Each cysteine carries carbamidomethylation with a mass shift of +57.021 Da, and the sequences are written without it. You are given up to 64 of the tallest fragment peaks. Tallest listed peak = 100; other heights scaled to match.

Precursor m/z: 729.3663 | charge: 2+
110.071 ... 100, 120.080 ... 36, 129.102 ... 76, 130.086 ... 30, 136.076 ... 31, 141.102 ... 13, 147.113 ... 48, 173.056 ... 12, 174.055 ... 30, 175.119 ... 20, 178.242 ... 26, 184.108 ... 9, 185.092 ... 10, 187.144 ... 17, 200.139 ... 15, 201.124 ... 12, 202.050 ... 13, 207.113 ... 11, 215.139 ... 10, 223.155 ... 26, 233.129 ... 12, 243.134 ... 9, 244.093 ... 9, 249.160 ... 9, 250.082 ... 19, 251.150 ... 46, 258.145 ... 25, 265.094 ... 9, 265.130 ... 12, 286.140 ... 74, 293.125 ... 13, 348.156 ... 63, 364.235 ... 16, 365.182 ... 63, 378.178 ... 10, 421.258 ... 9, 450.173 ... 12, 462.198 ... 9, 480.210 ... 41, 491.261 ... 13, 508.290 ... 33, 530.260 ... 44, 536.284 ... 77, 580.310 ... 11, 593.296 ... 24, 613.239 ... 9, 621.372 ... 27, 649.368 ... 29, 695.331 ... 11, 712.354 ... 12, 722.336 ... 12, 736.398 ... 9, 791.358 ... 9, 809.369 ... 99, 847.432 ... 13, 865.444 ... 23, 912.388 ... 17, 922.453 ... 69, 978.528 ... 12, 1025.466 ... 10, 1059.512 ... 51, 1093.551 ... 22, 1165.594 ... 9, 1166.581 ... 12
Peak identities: 147.11 (y1 +K) | 365.18 (y2 +W(+31.99)) | 480.21 (y3 +D) | 593.30 (y4 +I) | 722.34 (y5 +E) | 809.37 (y6 +S) | 922.45 (y7 +I) | 1059.51 (y8 +H) | 530.26 (y8++) | 173.06 (b2 +DG) | 286.14 (b3 +L) | 536.28 (b5 +LH) | 649.37 (b6 +I) | 736.40 (b7 +S) | 865.44 (b8 +E) | 978.53 (b9 +I) | 1093.55 (b10 +D) | 129.10 (y1-H2O) | 130.09 (y1-NH3) | 348.16 (y2-NH3) | 462.20 (y3-H2O) | 791.36 (y6-H2O) | 847.43 (b8-H2O) | 258.15 (a3) | 508.29 (a5) | 621.37 (a6) | 201.12 (internal IS) | 215.14 (internal EI-CO) | 223.16 (internal LH-CO) | 243.13 (internal EI) | 251.15 (internal LH) | 364.24 (internal LLH) | 421.26 (internal GLLH) | 110.07 (Imm-H)
Peptide call: DGLLHISEIDW(+31.99)K
Est. probability: 90%
Modified residues: dioxidation on W11
Theoretical neutral mass: 1456.7198 Da
Precursor mass error: -1.2 ppm
Bond coverage: 10 of 11
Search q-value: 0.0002
Protein match: Polyribonucleotide nucleotidyltransferase (pnp, A0A2G9IGZ6)
Location: 659-670
Measured neutral mass: 1456.718 Da

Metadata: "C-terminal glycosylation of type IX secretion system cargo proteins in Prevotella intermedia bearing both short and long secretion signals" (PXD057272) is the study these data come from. Source species: Prevotella intermedia ATCC 25611 = DSM 20706. Conditions of this sample: strain: ATCC 25611; medium: brain-heart infusion and tryptic soy broth with hemin, vitamin K and cysteine; time: 24 h growth. Enzyme used for proteolysis: trypsin. Note that the instrument was Orbitrap Fusion Lumos.